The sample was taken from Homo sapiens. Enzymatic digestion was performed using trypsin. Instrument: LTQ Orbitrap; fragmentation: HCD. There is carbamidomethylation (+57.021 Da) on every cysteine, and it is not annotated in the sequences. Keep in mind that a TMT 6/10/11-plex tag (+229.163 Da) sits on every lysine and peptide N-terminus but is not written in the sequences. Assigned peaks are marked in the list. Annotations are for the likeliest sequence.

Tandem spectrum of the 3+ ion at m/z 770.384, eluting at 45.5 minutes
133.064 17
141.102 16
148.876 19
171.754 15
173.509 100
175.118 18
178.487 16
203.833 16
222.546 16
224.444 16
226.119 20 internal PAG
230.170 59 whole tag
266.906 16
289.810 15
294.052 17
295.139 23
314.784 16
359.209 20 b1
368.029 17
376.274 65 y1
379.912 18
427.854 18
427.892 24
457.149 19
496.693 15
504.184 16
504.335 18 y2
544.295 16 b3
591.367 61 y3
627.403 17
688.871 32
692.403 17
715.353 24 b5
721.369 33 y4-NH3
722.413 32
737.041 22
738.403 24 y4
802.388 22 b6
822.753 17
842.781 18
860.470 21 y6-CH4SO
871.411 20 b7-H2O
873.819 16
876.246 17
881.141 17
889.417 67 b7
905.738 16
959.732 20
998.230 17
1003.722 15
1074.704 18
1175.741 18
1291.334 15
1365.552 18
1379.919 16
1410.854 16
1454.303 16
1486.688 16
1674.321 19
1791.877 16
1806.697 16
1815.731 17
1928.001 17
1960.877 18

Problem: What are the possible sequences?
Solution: EANNGSSPAGSLADAM[+15.9949]SQK (confidence 99%)

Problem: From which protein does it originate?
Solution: Signal transducer and activator of transcription 5B (STAT5B, P51692), residues 122 to 140.